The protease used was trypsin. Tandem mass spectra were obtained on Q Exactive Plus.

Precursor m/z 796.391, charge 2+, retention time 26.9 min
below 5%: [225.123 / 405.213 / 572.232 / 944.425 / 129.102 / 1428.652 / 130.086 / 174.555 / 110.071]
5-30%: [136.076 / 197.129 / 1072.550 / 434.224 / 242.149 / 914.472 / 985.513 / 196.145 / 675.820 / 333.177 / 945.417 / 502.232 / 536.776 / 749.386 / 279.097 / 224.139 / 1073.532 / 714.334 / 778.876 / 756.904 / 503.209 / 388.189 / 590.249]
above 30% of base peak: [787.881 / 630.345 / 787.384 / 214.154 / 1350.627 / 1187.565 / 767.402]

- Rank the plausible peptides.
  * QLYDSAFHPVTGEK (99%)

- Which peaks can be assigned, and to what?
  precursor-NH3 2+ = 787.88; y6 = 630.35; precursor-H2O 2+ = 787.38; a2 = 214.15; y12 = 1350.63; y11 = 1187.57; y7 = 767.40; immonium Y = 136.08; int(PV) = 197.13; y10 = 1072.55; y4 = 434.22; b2 = 242.15; y8 = 914.47; y9 = 985.51; y12 2+ = 675.82; y3 = 333.18; b8-NH3 = 945.42; b4-H2O = 502.23; y10 2+ = 536.78; y7-H2O = 749.39; int(YD) = 279.10; b2-H2O = 224.14; b13-H2O 2+ = 714.33; b4-NH3 = 503.21; b3-NH3 = 388.19; b5-NH3 = 590.25; b2-NH3 = 225.12; b3 = 405.21; b8-H2O = 944.43; y1-H2O = 129.10; b13-NH3 = 1428.65; y1-NH3 = 130.09; immonium H = 110.07

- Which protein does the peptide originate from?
  Sidoreflexin (NEZAVI_LOCUS6327, A0A9P0MDY7), residues 70 to 83.

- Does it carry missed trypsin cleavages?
  The peptide contains none.

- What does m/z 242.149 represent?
  That's b2 at m/z 242.149, in other words the first 2 residues (QL), charge 1+.